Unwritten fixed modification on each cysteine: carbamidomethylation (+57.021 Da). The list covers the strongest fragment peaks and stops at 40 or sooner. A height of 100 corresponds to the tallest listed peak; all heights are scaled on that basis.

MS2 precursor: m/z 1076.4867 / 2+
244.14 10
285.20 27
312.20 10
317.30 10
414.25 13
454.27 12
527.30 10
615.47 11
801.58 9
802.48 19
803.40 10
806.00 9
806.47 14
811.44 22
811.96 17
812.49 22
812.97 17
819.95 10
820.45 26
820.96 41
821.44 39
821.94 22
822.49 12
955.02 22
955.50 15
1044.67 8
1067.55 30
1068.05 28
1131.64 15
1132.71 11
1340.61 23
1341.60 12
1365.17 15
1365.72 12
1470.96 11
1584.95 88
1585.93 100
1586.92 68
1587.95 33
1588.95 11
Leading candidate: ENPISSAISHDNCTVIEHE (confidence 90%)
Molecular formula: C88H138N26O35S; Theoretical neutral mass: 2150.9539 Da; Intensity explained: 22%; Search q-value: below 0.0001; Protein: Putative [LysW]-aminoadipate/[LysW]-glutamate kinase (lysZ, A9A1K7); Protein's organism: Nitrosopumilus maritimus; Order not shown by the fragments: E1-N2, P3-I4, S6-I8, S9-V15, H18-E19
Peak labels:
- y2 +HE, 285.20
- y3 +E, 414.25
- y4 +I, 527.30
- y11, 1340.61
- y14^2 +SAI, 806.47
- y17^2 +PIS, 955.02
- b2 +EN, 244.14
- b4 +PI, 454.27
- b8, 812.49
- prec-H2O^2, 1067.55
- y11 iso1, 1341.60

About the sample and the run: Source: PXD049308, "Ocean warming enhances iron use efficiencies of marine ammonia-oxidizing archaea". Sample source (organism): Nitrosopumilus maritimus SCM1. Sample details: strain: SCM1; material: whole cells; medium: trace metal clean medium with 1 mM ammonia. The enzyme used for digestion was trypsin. Acquisition was done on Orbitrap Fusion. The fragment scans are low resolution (about ±0.5 m/z).